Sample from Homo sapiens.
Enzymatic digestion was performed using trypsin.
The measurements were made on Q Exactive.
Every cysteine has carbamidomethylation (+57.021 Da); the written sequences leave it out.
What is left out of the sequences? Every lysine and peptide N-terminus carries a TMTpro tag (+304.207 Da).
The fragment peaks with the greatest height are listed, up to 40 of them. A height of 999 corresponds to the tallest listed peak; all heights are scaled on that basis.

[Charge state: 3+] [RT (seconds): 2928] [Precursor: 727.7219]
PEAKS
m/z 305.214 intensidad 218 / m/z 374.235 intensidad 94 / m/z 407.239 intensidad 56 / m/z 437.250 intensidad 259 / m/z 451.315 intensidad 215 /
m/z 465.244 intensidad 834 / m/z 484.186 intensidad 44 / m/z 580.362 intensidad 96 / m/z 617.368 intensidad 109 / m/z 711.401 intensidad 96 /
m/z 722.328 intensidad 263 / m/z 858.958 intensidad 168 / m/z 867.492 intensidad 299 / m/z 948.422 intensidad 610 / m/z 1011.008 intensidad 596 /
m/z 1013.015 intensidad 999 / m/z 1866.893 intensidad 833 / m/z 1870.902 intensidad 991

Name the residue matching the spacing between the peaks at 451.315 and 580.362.
Gap: 129.047 | Match: glutamate (E) | Residue mass: 129.043

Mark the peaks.
451.315 -> y1 +K; 580.362 -> y2 +E; 711.401 -> y3 +M; 867.492 -> y5 +GV; 617.368 -> y8++ +PLR; 858.958 -> y12++; 465.244 -> b1 +C; 722.328 -> b3 +PC; 948.422 -> b5 +PE; 437.250 -> a1; 484.186 -> int. PCPE; 305.214 -> intact tag

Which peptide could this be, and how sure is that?
CPCPEPLRGVMEK, probability 99%

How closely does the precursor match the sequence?
Calculated m/z 727.7207 implies an error of +1.7 ppm.